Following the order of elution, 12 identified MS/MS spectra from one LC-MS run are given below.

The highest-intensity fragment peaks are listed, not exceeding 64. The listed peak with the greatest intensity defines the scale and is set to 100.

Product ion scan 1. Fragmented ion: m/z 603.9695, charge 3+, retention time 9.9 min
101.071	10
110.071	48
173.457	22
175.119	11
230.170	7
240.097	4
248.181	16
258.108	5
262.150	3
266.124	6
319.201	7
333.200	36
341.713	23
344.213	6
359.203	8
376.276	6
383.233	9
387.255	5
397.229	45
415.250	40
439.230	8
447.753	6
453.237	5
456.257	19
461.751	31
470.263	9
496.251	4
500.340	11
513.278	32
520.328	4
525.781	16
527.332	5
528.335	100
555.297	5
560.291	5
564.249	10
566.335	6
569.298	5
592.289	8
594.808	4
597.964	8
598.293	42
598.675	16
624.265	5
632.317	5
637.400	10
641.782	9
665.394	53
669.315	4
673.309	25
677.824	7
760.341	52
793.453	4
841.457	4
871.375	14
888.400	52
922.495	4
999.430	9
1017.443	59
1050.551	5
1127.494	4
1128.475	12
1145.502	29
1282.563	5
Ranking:
1. (tmt)-NAIHQEQSC(cam)GPPSR 0.99
Share of listed intensity explained: 85% | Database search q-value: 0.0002 | Stretches of unproven order: none
Explained peaks:
101.071	10	immonium Q
110.071	48	immonium H
173.457	22	none
175.119	11	y1
230.170	7	whole tag
240.097	4	int QE-H2O
248.181	16	none
258.108	5	int QE
262.150	3	y2
266.124	6	int HQ
319.201	7	none
333.200	36	b4^2
341.713	23	none
344.213	6	b1
359.203	8	y3
376.276	6	none
383.233	9	none
387.255	5	a2
397.229	45	b5^2
415.250	40	b2
439.230	8	y4-NH3
447.753	6	none
453.237	5	b6-NH3^2
456.257	19	y4
461.751	31	b6^2
470.263	9	none
496.251	4	y5-NH3
500.340	11	a3
513.278	32	y5
520.328	4	none
525.781	16	b7^2
527.332	5	none
528.335	100	b3
555.297	5	none
560.291	5	b8-H2O^2
564.249	10	y10-H2O^2
566.335	6	none
569.298	5	b8^2
592.289	8	none
594.808	4	none
597.964	8	precursor-H2O^3
598.293	42	precursor-NH3^3
598.675	16	none
624.265	5	none
632.317	5	none
637.400	10	a4
641.782	9	y11^2
665.394	53	b4
669.315	4	b10-NH3^2
673.309	25	y6
677.824	7	b10^2
760.341	52	y7
793.453	4	b5
841.457	4	none
871.375	14	y8-NH3
888.400	52	y8
922.495	4	b6
999.430	9	y9-H2O
1017.443	59	y9
1050.551	5	b7
1127.494	4	y10-H2O
1128.475	12	y10-NH3
1145.502	29	y10
1282.563	5	y11

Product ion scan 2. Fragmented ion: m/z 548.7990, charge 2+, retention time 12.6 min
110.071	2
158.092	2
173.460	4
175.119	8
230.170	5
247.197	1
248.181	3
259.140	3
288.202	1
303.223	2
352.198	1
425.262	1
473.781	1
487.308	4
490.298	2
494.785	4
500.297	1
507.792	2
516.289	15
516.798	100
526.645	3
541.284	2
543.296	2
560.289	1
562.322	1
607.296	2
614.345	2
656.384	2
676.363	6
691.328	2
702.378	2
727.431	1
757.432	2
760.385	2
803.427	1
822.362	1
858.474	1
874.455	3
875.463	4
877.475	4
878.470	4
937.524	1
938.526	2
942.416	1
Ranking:
1. (tmt)-TM(ox)ELTTR 0.90
Share of listed intensity explained: 62% | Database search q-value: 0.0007 | Stretches of unproven order: T1-E3, L4-T6
Explained peaks:
110.071	2	none
158.092	2	y1-NH3
173.460	4	none
175.119	8	y1
230.170	5	whole tag
247.197	1	none
248.181	3	none
259.140	3	y2-NH3
288.202	1	none
303.223	2	a1
352.198	1	none
425.262	1	none
473.781	1	none
487.308	4	none
490.298	2	y4
494.785	4	none
500.297	1	none
507.792	2	none
516.289	15	none
516.798	100	precursor-CH4SO^2
526.645	3	none
541.284	2	none
543.296	2	b3-CH4SO
560.289	1	none
562.322	1	none
607.296	2	b3
614.345	2	none
656.384	2	b4-CH4SO
676.363	6	none
691.328	2	none
702.378	2	b4-H2O
727.431	1	none
757.432	2	b5-CH4SO
760.385	2	none
803.427	1	b5-H2O
822.362	1	none
858.474	1	b6-CH4SO
874.455	3	none
875.463	4	none
877.475	4	none
878.470	4	none
937.524	1	none
938.526	2	none
942.416	1	none

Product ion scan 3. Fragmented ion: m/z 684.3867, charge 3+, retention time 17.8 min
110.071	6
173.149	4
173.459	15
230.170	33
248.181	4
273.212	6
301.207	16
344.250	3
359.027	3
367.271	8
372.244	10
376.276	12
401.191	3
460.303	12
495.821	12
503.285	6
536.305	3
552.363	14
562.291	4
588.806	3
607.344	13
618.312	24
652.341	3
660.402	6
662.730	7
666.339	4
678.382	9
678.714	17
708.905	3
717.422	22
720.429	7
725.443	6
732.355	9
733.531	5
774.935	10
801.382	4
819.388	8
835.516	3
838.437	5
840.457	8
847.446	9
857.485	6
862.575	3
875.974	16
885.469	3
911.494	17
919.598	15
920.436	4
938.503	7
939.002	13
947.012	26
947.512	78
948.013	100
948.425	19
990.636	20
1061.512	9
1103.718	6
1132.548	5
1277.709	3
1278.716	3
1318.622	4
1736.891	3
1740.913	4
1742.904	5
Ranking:
1. (tmt)-AAMDNSEIAGEK(tmt)K(tmt) 0.99
Share of listed intensity explained: 50% | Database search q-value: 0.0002 | Stretches of unproven order: none
Explained peaks:
110.071	6	none
173.149	4	none
173.459	15	none
230.170	33	whole tag
248.181	4	none
273.212	6	a1
301.207	16	b1
344.250	3	a2
359.027	3	none
367.271	8	y2^2
372.244	10	b2
376.276	12	y1
401.191	3	none
460.303	12	y4^2
495.821	12	y5^2
503.285	6	b3
536.305	3	none
552.363	14	y6^2
562.291	4	none
588.806	3	none
607.344	13	none
618.312	24	b4
652.341	3	none
660.402	6	y8^2
662.730	7	none
666.339	4	none
678.382	9	precursor-H2O^3
678.714	17	precursor-NH3^3
708.905	3	y9-NH3^2
717.422	22	y9^2
720.429	7	none
725.443	6	none
732.355	9	b5
733.531	5	y2
774.935	10	y10^2
801.382	4	b6-H2O
819.388	8	b6
835.516	3	none
838.437	5	b12^2
840.457	8	y11^2
847.446	9	none
857.485	6	none
862.575	3	y3
875.974	16	y12^2
885.469	3	none
911.494	17	none
919.598	15	y4
920.436	4	a7
938.503	7	none
939.002	13	none
947.012	26	none
947.512	78	none
948.013	100	none
948.425	19	b7
990.636	20	y5
1061.512	9	b8
1103.718	6	y6
1132.548	5	b9
1277.709	3	none
1278.716	3	none
1318.622	4	b11
1736.891	3	none
1740.913	4	none
1742.904	5	none

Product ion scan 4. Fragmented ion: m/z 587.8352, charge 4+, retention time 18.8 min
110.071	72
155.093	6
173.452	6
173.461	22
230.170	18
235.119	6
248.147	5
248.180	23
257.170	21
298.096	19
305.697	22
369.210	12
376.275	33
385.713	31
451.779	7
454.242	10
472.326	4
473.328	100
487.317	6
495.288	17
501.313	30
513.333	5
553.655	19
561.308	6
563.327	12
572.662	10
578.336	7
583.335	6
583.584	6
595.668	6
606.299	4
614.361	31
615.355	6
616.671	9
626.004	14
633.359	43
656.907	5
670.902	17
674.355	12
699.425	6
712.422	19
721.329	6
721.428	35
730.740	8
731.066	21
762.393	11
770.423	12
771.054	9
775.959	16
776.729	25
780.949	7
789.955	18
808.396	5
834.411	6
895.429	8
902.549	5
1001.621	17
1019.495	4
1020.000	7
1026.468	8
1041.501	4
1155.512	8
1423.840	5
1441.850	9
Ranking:
1. (tmt)-EK(tmt)WVPEITHHC(cam)PK(tmt) 0.99
Share of listed intensity explained: 61% | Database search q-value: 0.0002 | Stretches of unproven order: E1-W3, P5-E6
Explained peaks:
110.071	72	immonium H
155.093	6	none
173.452	6	none
173.461	22	none
230.170	18	whole tag
235.119	6	none
248.147	5	none
248.180	23	none
257.170	21	none
298.096	19	int HC(cam)
305.697	22	none
369.210	12	none
376.275	33	y1
385.713	31	y4^2
451.779	7	b3^2
454.242	10	y5^2
472.326	4	none
473.328	100	y2
487.317	6	none
495.288	17	none
501.313	30	b4^2
513.333	5	none
553.655	19	none
561.308	6	y7^2
563.327	12	none
572.662	10	b10^3
578.336	7	none
583.335	6	precursor-H2O^4
583.584	6	precursor-H2O^4+i
595.668	6	none
606.299	4	none
614.361	31	b6^2
615.355	6	none
616.671	9	none
626.004	14	b11^3
633.359	43	y3
656.907	5	none
670.902	17	b7^2
674.355	12	y9^2
699.425	6	none
712.422	19	b8-H2O^2
721.329	6	none
721.428	35	b8^2
730.740	8	none
731.066	21	none
762.393	11	none
770.423	12	y4
771.054	9	none
775.959	16	none
776.729	25	none
780.949	7	b9-H2O^2
789.955	18	b9^2
808.396	5	none
834.411	6	none
895.429	8	none
902.549	5	b3
1001.621	17	b4
1019.495	4	none
1020.000	7	none
1026.468	8	none
1041.501	4	none
1155.512	8	none
1423.840	5	b8-H2O
1441.850	9	b8

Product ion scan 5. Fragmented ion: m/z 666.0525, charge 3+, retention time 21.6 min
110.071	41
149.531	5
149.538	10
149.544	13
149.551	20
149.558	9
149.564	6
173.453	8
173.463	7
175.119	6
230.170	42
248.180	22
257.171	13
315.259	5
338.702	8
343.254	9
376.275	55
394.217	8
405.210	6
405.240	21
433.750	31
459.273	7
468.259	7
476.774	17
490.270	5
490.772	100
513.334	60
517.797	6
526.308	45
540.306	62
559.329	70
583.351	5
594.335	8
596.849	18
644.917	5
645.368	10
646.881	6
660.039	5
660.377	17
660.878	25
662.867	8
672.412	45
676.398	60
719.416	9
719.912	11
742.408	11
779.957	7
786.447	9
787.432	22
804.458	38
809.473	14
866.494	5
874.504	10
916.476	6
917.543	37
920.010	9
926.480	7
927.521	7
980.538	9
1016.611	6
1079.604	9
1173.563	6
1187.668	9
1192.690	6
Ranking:
1. (tmt)-LTDIHGNVLQYHK(tmt) 0.99
Share of listed intensity explained: 77% | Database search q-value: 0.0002 | Stretches of unproven order: T2-D3
Explained peaks:
110.071	41	immonium H
149.531	5	none
149.538	10	none
149.544	13	none
149.551	20	none
149.558	9	none
149.564	6	none
173.453	8	none
173.463	7	none
175.119	6	none
230.170	42	whole tag
248.180	22	none
257.171	13	y2^2
315.259	5	a1
338.702	8	y3^2
343.254	9	b1
376.275	55	y1
394.217	8	y4-NH3^2
405.210	6	none
405.240	21	b5^2
433.750	31	b6^2
459.273	7	y5^2
468.259	7	none
476.774	17	none
490.270	5	none
490.772	100	b7^2
513.334	60	y2
517.797	6	none
526.308	45	none
540.306	62	b8^2
559.329	70	b3
583.351	5	none
594.335	8	y8^2
596.849	18	b9^2
644.917	5	none
645.368	10	none
646.881	6	none
660.039	5	none
660.377	17	precursor-NH3^3
660.878	25	b10^2
662.867	8	y9^2
672.412	45	b4
676.398	60	y3
719.416	9	y10^2
719.912	11	y10^2+i
742.408	11	b11^2
779.957	7	none
786.447	9	y4-H2O
787.432	22	y4-NH3
804.458	38	y4
809.473	14	b5
866.494	5	b6
874.504	10	none
916.476	6	none
917.543	37	y5
920.010	9	none
926.480	7	none
927.521	7	none
980.538	9	b7
1016.611	6	y6
1079.604	9	b8
1173.563	6	none
1187.668	9	y8
1192.690	6	b9

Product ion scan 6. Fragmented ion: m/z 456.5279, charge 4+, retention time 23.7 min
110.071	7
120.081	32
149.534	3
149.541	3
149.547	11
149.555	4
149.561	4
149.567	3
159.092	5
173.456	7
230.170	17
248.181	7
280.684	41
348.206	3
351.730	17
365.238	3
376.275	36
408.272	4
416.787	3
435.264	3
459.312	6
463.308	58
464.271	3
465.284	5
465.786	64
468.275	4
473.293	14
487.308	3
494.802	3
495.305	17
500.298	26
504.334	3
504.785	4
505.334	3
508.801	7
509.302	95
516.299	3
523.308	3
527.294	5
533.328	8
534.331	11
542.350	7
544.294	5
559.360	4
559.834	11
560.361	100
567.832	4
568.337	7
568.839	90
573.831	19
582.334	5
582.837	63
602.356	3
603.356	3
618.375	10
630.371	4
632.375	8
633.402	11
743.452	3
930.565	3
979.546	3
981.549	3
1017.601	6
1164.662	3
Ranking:
1. (tmt)-K(tmt)DIDSFVPSK(tmt) 0.99
Share of listed intensity explained: 65% | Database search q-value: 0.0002 | Stretches of unproven order: K1-D2
Explained peaks:
110.071	7	none
120.081	32	immonium F
149.534	3	none
149.541	3	none
149.547	11	none
149.555	4	none
149.561	4	none
149.567	3	none
159.092	5	none
173.456	7	none
230.170	17	whole tag
248.181	7	none
280.684	41	y3^2
348.206	3	none
351.730	17	b2^2
365.238	3	none
376.275	36	y1
408.272	4	b3^2
416.787	3	none
435.264	3	none
459.312	6	none
463.308	58	y2
464.271	3	none
465.284	5	none
465.786	64	b4^2
468.275	4	none
473.293	14	none
487.308	3	none
494.802	3	none
495.305	17	none
500.298	26	b5-H2O^2
504.334	3	none
504.785	4	y7^2
505.334	3	none
508.801	7	none
509.302	95	b5^2
516.299	3	none
523.308	3	none
527.294	5	none
533.328	8	none
534.331	11	none
542.350	7	y3-H2O
544.294	5	none
559.360	4	none
559.834	11	none
560.361	100	y3
567.832	4	none
568.337	7	none
568.839	90	none
573.831	19	b6-H2O^2
582.334	5	none
582.837	63	b6^2
602.356	3	none
603.356	3	none
618.375	10	none
630.371	4	none
632.375	8	b7^2
633.402	11	none
743.452	3	none
930.565	3	b4
979.546	3	none
981.549	3	none
1017.601	6	b5
1164.662	3	b6

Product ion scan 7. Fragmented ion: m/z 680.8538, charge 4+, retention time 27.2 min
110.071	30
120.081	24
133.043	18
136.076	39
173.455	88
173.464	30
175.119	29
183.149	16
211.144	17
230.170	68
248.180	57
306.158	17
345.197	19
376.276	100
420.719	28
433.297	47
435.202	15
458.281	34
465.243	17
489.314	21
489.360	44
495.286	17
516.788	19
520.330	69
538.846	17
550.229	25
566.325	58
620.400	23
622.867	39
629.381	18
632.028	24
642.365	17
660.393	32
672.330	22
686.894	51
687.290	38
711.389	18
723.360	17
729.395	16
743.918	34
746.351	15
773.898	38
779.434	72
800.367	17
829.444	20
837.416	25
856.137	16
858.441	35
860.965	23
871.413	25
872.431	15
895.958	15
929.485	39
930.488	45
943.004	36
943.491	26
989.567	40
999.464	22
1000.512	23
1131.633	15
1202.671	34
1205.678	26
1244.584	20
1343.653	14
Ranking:
1. (tmt)-EVPSSEAAEDVM(ox)VAAPLVC(cam)SGK(tmt) 0.99
Share of listed intensity explained: 39% | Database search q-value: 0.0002 | Stretches of unproven order: E1-V2, P3-S4, E9-D10, M12-V13, P16-L17, V18-C19
Explained peaks:
110.071	30	none
120.081	24	none
133.043	18	immonium C(cam)
136.076	39	none
173.455	88	none
173.464	30	none
175.119	29	none
183.149	16	none
211.144	17	none
230.170	68	whole tag
248.180	57	none
306.158	17	none
345.197	19	none
376.276	100	y1
420.719	28	none
433.297	47	y2
435.202	15	none
458.281	34	b2
465.243	17	none
489.314	21	none
489.360	44	none
495.286	17	y7^2
516.788	19	none
520.330	69	y3
538.846	17	none
550.229	25	none
566.325	58	y9^2
620.400	23	none
622.867	39	none
629.381	18	none
632.028	24	none
642.365	17	b4
660.393	32	none
672.330	22	none
686.894	51	none
687.290	38	none
711.389	18	b5-H2O
723.360	17	none
729.395	16	b5
743.918	34	none
746.351	15	none
773.898	38	none
779.434	72	y5
800.367	17	none
829.444	20	none
837.416	25	none
856.137	16	none
858.441	35	b6
860.965	23	none
871.413	25	none
872.431	15	none
895.958	15	none
929.485	39	b7
930.488	45	b7+i
943.004	36	none
943.491	26	none
989.567	40	y7
999.464	22	none
1000.512	23	b8
1131.633	15	y9
1202.671	34	none
1205.678	26	none
1244.584	20	b10
1343.653	14	b11

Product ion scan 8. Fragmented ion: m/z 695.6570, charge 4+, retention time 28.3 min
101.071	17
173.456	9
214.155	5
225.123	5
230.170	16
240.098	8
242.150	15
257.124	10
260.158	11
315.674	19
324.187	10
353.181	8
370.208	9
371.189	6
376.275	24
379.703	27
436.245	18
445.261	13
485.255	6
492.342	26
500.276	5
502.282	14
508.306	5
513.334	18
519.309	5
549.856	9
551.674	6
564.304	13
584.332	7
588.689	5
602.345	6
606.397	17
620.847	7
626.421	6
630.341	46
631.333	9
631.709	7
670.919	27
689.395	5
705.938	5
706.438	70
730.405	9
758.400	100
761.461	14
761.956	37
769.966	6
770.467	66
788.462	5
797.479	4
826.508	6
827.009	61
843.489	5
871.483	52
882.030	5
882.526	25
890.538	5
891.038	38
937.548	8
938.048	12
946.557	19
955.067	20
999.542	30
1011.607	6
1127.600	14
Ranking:
1. (tmt)-SQGQQLQQLQAELDK(tmt)LHK(tmt) 0.99
Share of listed intensity explained: 78% | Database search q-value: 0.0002 | Stretches of unproven order: S1-Q2
Explained peaks:
101.071	17	immonium Q
173.456	9	none
214.155	5	int QL-CO
225.123	5	none
230.170	16	whole tag
240.098	8	none
242.150	15	int QL
257.124	10	int QQ
260.158	11	none
315.674	19	none
324.187	10	none
353.181	8	none
370.208	9	int QQL
371.189	6	none
376.275	24	y1
379.703	27	none
436.245	18	none
445.261	13	b2
485.255	6	b3-NH3
492.342	26	y4^2
500.276	5	none
502.282	14	b3
508.306	5	none
513.334	18	y2
519.309	5	none
549.856	9	y5^2
551.674	6	y10^3
564.304	13	none
584.332	7	none
588.689	5	none
602.345	6	a4
606.397	17	y6^2
620.847	7	none
626.421	6	y3
630.341	46	b4
631.333	9	none
631.709	7	none
670.919	27	y7^2
689.395	5	none
705.938	5	none
706.438	70	y8^2
730.405	9	a5
758.400	100	b5
761.461	14	y9-H2O^2
761.956	37	y9-NH3^2
769.966	6	none
770.467	66	y9^2
788.462	5	none
797.479	4	none
826.508	6	none
827.009	61	y10^2
843.489	5	a6
871.483	52	b6
882.030	5	y11-H2O^2
882.526	25	y11-NH3^2
890.538	5	none
891.038	38	y11^2
937.548	8	none
938.048	12	none
946.557	19	y12-NH3^2
955.067	20	y12^2
999.542	30	b7
1011.607	6	y13^2
1127.600	14	b8

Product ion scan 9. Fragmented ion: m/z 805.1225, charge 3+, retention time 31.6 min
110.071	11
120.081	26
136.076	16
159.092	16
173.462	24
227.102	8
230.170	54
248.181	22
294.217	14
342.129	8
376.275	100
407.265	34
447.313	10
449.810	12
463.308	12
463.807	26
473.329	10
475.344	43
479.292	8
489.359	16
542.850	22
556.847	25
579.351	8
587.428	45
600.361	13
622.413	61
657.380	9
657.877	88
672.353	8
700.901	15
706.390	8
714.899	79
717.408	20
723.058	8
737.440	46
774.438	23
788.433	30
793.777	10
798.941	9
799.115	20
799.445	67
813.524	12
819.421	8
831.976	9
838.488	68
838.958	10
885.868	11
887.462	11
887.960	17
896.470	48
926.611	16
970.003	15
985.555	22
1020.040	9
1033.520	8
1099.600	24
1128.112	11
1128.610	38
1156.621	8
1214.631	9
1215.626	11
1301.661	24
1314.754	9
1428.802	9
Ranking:
1. (tmt)-K(tmt)PELWSDNFTDFVK(tmt) 0.90
Share of listed intensity explained: 74% | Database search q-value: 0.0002 | Stretches of unproven order: P2-E3
Explained peaks:
110.071	11	none
120.081	26	immonium F
136.076	16	none
159.092	16	immonium W
173.462	24	none
227.102	8	int PE
230.170	54	whole tag
248.181	22	none
294.217	14	b1^2
342.129	8	none
376.275	100	y1
407.265	34	b3^2
447.313	10	none
449.810	12	none
463.308	12	none
463.807	26	b4^2
473.329	10	none
475.344	43	y2
479.292	8	none
489.359	16	none
542.850	22	none
556.847	25	b5^2
579.351	8	none
587.428	45	b1
600.361	13	b6^2
622.413	61	y3
657.380	9	none
657.877	88	b7^2
672.353	8	none
700.901	15	none
706.390	8	b8-NH3^2
714.899	79	b8^2
717.408	20	none
723.058	8	none
737.440	46	y4
774.438	23	none
788.433	30	b9^2
793.777	10	none
798.941	9	none
799.115	20	precursor-H2O^3
799.445	67	precursor-NH3^3
813.524	12	b3
819.421	8	none
831.976	9	none
838.488	68	y5
838.958	10	b10^2
885.868	11	none
887.462	11	b11-H2O^2
887.960	17	b11-NH3^2
896.470	48	b11^2
926.611	16	b4
970.003	15	b12^2
985.555	22	y6
1020.040	9	none
1033.520	8	none
1099.600	24	y7
1128.112	11	none
1128.610	38	none
1156.621	8	none
1214.631	9	y8
1215.626	11	y8+i
1301.661	24	y9
1314.754	9	b7
1428.802	9	b8

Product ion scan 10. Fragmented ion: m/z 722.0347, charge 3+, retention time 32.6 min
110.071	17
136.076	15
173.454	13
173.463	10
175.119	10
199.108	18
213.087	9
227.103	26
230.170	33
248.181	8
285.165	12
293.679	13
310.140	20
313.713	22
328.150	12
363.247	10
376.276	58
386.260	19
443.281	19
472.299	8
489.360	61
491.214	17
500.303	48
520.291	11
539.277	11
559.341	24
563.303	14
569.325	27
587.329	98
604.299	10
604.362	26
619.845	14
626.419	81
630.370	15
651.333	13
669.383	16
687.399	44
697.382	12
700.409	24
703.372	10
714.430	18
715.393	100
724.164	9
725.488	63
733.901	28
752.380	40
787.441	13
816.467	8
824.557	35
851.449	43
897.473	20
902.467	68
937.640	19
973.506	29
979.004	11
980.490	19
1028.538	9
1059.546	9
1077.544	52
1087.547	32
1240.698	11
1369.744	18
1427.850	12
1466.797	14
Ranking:
1. (tmt)-ELDLSDANPEVTMTMLR 0.99
Share of listed intensity explained: 31% | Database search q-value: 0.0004 | Stretches of unproven order: E1-L2, T14-L16
Explained peaks:
110.071	17	none
136.076	15	none
173.454	13	none
173.463	10	none
175.119	10	y1
199.108	18	none
213.087	9	none
227.103	26	none
230.170	33	whole tag
248.181	8	none
285.165	12	none
293.679	13	none
310.140	20	none
313.713	22	none
328.150	12	none
363.247	10	none
376.276	58	none
386.260	19	none
443.281	19	none
472.299	8	b2
489.360	61	none
491.214	17	none
500.303	48	none
520.291	11	y4
539.277	11	y9^2
559.341	24	none
563.303	14	none
569.325	27	none
587.329	98	b3
604.299	10	none
604.362	26	none
619.845	14	none
626.419	81	none
630.370	15	none
651.333	13	y5
669.383	16	none
687.399	44	none
697.382	12	none
700.409	24	b4
703.372	10	none
714.430	18	none
715.393	100	none
724.164	9	none
725.488	63	none
733.901	28	none
752.380	40	y6
787.441	13	b5
816.467	8	none
824.557	35	none
851.449	43	y7
897.473	20	none
902.467	68	b6
937.640	19	none
973.506	29	b7
979.004	11	none
980.490	19	y8
1028.538	9	none
1059.546	9	none
1077.544	52	y9
1087.547	32	b8
1240.698	11	none
1369.744	18	none
1427.850	12	none
1466.797	14	none

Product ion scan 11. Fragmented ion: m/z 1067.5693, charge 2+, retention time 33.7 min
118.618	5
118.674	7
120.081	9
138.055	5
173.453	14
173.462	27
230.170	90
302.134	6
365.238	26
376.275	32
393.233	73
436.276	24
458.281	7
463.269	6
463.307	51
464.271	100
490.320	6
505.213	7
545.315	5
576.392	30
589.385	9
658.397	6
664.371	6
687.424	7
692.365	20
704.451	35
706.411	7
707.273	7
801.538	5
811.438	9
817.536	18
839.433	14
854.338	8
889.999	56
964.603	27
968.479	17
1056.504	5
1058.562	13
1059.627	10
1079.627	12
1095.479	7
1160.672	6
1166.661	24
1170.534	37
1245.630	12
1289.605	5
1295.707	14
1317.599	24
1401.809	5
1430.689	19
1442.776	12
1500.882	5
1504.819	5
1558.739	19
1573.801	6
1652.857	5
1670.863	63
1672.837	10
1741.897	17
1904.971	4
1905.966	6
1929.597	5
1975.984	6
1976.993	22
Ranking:
1. (tmt)-YAPMFESDFIQISK(tmt) 0.99
Share of listed intensity explained: 75% | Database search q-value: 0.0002 | Stretches of unproven order: none
Explained peaks:
118.618	5	none
118.674	7	none
120.081	9	immonium F
138.055	5	none
173.453	14	none
173.462	27	none
230.170	90	whole tag
302.134	6	none
365.238	26	a1
376.275	32	y1
393.233	73	b1
436.276	24	a2
458.281	7	none
463.269	6	none
463.307	51	y2
464.271	100	b2
490.320	6	none
505.213	7	int PMFE
545.315	5	none
576.392	30	y3
589.385	9	none
658.397	6	none
664.371	6	a4
687.424	7	y4-NH3
692.365	20	b4
704.451	35	y4
706.411	7	none
707.273	7	int PMFESD
801.538	5	none
811.438	9	a5
817.536	18	y5
839.433	14	b5
854.338	8	none
889.999	56	none
964.603	27	y6
968.479	17	b6
1056.504	5	none
1058.562	13	precursor-H2O^2
1059.627	10	none
1079.627	12	y7
1095.479	7	none
1160.672	6	none
1166.661	24	y8
1170.534	37	b8
1245.630	12	none
1289.605	5	a9
1295.707	14	y9
1317.599	24	b9
1401.809	5	none
1430.689	19	b10
1442.776	12	y10
1500.882	5	none
1504.819	5	none
1558.739	19	b11
1573.801	6	y11
1652.857	5	y12-H2O
1670.863	63	y12
1672.837	10	none
1741.897	17	y13
1904.971	4	none
1905.966	6	none
1929.597	5	none
1975.984	6	none
1976.993	22	none

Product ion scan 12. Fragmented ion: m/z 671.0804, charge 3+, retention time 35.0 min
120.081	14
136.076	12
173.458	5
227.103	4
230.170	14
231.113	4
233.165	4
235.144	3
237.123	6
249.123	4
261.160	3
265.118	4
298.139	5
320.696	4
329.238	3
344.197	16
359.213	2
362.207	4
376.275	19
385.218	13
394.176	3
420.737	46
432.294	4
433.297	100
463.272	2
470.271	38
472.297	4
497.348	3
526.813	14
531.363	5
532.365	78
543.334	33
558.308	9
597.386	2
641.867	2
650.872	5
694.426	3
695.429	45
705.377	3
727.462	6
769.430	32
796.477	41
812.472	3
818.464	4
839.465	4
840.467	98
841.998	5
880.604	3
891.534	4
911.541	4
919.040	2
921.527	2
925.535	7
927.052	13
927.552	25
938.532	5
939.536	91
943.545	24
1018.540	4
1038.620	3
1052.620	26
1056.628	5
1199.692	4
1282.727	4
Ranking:
1. (tmt)-VNDFLAEIFK(tmt)K(tmt) 0.90
Share of listed intensity explained: 10% | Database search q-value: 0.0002 | Stretches of unproven order: N2-D3, A6-E7, F9-K10
Explained peaks:
120.081	14	immonium F
136.076	12	none
173.458	5	none
227.103	4	none
230.170	14	whole tag
231.113	4	none
233.165	4	none
235.144	3	none
237.123	6	none
249.123	4	none
261.160	3	none
265.118	4	none
298.139	5	none
320.696	4	none
329.238	3	b1
344.197	16	none
359.213	2	none
362.207	4	none
376.275	19	y1
385.218	13	none
394.176	3	none
420.737	46	none
432.294	4	y3-NH3^2
433.297	100	none
463.272	2	none
470.271	38	none
472.297	4	none
497.348	3	y4^2
526.813	14	none
531.363	5	none
532.365	78	none
543.334	33	none
558.308	9	b3
597.386	2	y6^2
641.867	2	none
650.872	5	none
694.426	3	none
695.429	45	none
705.377	3	b4
727.462	6	y8^2
769.430	32	none
796.477	41	none
812.472	3	none
818.464	4	b5
839.465	4	none
840.467	98	none
841.998	5	y10^2
880.604	3	y3
891.534	4	none
911.541	4	none
919.040	2	none
921.527	2	none
925.535	7	none
927.052	13	none
927.552	25	none
938.532	5	none
939.536	91	none
943.545	24	none
1018.540	4	b7
1038.620	3	none
1052.620	26	none
1056.628	5	none
1199.692	4	none
1282.727	4	none

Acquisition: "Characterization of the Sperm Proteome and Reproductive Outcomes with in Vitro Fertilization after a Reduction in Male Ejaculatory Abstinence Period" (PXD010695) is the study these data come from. Sample from Homo sapiens. Sample details: material: sperm from semen; clinical group: normal. The proteins underwent trypsin digestion. Spectra from Orbitrap Fusion, fragmentation method HCD.